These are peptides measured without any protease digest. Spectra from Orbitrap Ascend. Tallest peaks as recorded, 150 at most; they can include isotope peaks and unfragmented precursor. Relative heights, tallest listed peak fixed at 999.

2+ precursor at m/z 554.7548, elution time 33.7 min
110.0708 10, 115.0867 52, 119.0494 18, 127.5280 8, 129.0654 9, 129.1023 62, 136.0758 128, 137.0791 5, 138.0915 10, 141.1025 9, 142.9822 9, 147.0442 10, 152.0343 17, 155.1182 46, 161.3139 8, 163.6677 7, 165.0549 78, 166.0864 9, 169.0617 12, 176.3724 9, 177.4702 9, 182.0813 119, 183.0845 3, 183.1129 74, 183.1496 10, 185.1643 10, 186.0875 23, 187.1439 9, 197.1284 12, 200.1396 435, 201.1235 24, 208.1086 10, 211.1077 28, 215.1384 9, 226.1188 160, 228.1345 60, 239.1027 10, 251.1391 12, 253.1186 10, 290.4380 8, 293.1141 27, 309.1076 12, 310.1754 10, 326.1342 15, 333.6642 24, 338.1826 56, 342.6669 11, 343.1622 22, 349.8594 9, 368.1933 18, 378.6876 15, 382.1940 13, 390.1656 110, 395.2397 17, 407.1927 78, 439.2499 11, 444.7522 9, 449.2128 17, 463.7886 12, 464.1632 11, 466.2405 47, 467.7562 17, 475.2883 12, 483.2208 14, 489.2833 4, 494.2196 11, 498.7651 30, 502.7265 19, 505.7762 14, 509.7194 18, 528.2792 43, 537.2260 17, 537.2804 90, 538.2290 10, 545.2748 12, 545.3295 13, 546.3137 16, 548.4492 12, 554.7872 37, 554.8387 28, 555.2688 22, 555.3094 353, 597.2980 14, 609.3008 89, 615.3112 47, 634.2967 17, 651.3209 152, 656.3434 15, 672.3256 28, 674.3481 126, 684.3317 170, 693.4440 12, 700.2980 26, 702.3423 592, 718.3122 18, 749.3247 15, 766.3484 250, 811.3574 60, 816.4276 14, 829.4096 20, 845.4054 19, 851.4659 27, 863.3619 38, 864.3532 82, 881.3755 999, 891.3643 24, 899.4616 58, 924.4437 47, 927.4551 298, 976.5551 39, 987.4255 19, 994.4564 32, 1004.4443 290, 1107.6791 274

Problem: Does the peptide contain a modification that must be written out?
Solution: Modifications to report: none.

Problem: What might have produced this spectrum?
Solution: NLDDNAQRY
Assignment confidence: 0.99

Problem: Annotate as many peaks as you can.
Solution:
182.0813 → y1 +Y
338.1826 → y2 +R
466.2405 → y3 +Q
537.2804 → y4 +A
651.3209 → y5 +N
766.3484 → y6 +D
881.3755 → y7 +D
994.4564 → y8 +L
228.1345 → b2 +NL
343.1622 → b3 +D
449.2128 → y3-NH3
634.2967 → y5-NH3
749.3247 → y6-NH3
863.3619 → y7-H2O
864.3532 → y7-NH3
211.1077 → b2-NH3
326.1342 → b3-NH3
200.1396 → a2
186.0875 → internal-NA
136.0758 → imm Y
137.0791 → imm Y 13C
183.0845 → y1 13C

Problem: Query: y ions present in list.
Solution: y1, y2, y3, y4, y5, y6, y7 and y8.